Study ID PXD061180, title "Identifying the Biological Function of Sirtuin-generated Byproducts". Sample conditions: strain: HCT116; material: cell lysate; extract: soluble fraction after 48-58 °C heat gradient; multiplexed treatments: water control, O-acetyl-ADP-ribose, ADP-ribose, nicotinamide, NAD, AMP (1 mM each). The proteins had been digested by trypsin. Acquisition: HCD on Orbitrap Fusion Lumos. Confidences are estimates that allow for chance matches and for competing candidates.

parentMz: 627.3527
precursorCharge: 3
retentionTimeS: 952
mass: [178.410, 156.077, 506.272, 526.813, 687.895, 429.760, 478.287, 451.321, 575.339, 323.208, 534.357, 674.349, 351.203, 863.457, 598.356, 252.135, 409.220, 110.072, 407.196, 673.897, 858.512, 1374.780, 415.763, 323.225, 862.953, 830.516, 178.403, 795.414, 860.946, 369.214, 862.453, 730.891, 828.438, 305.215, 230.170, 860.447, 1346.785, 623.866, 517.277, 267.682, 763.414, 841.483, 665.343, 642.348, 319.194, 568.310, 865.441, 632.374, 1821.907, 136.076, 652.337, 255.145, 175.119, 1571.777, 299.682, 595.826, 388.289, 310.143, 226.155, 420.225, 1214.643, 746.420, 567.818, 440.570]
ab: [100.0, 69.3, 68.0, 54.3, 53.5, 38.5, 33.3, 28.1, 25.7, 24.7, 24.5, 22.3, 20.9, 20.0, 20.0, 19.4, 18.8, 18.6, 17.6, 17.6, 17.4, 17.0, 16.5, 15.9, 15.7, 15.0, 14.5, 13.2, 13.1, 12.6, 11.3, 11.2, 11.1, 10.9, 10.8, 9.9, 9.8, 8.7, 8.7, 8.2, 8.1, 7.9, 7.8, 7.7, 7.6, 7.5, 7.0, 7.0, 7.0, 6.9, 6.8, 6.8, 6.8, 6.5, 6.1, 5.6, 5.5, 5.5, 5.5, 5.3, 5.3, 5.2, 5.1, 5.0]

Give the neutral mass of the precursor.
1879.036 Da. Working: subtract the proton mass 1.00728 from the m/z, then multiply by 3.

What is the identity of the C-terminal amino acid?
Histidine (H).

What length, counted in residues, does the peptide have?
The peptide is 15 residues long.

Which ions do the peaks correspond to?
y1: 156.077
y2: 255.145
y4: 409.220
y5: 506.272
y8: 828.438
b5: 858.512
b5^2+: 429.760
b6^2+: 478.287
b7^2+: 526.813
b8^2+: 575.339
b9^2+: 623.866
b10: 1374.780
b10^2+: 687.895
y12-18^2+: 595.826
b5-17: 841.483
a5: 830.516
a10: 1346.785
int. PPG: 252.135
int. PPGV: 351.203
int. PPPQ: 420.225
int. PPPPQ: 517.277
immonium H: 110.072
intact tag: 305.215

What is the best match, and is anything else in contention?
(+304.21)-NRPSVPPPPQPPGVH (very high, 99%)

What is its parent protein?
Rho GTPase-activating protein 17 (ARHGAP17, Q68EM7), residues 805 to 819.

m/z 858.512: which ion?
Peak m/z 858.512 -> b5: the first 5 residues (NRPSV), charge 1+.

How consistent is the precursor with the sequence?
The calculated m/z equals 627.3536; accordingly, the error equals -1.4 ppm.